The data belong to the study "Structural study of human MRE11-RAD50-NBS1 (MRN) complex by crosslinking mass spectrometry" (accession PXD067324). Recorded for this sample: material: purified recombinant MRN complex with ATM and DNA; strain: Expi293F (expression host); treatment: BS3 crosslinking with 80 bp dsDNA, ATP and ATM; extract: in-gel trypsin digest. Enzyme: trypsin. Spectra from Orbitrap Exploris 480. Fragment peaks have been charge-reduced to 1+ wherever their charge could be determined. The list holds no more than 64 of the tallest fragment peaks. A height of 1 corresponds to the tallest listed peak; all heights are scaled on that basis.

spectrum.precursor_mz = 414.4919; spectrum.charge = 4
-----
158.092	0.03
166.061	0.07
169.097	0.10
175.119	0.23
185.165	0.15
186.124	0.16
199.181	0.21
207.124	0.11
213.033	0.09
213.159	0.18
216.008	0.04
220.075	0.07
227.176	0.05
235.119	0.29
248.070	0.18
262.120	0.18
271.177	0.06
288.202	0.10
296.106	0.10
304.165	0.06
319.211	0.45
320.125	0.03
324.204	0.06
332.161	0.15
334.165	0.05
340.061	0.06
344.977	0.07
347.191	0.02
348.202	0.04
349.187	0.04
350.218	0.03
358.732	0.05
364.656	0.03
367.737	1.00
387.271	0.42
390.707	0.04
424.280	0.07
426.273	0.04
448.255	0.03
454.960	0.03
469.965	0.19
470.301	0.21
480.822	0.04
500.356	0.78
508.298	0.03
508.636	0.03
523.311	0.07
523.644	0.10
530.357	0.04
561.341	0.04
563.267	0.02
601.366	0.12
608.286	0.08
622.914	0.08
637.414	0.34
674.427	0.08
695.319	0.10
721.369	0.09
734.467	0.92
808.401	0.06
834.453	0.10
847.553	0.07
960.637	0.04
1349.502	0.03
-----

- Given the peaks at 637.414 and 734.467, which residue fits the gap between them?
  Here the gap is 97.053, a match for proline (P) with its residue mass of 97.053.

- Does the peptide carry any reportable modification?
  Yes: carbamidomethylation on C2 and carbamidomethylation on K4.

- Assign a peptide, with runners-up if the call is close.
  SC(cam)YK(cam)VLIPHLVIR
Chance of being right: 90%

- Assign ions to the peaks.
  y6 2+ 367.737; y6 734.467; y4 500.356; y5 2+ 319.211; y3 387.271; y5 637.414; internal-PH 235.119; y1 175.119; internal-LI-CO 199.181; y11 3+ isotope 470.301; y11 3+ 469.965; b2 248.070; internal-VL 213.159; internal-VL-CO 185.165; internal-PH-CO 207.124; y2 288.202; y12 3+ isotope 523.644; b5 695.319; y10 2+ 622.914; internal-C(cam)YK(cam)V 608.286; y7 2+ 424.280; y12 3+ 523.311; a2 220.075; y7 847.553; y2-NH3 271.177; b6 808.401; internal-LI 227.176; internal-YK(cam)VL 561.341; y8 960.637; internal-IPH 348.202; y8 2+ 480.822; internal-YK(cam) 349.187; y9 2+ 530.357; internal-YK(cam)V 448.255; y1-NH3 158.092; internal-HLV 350.218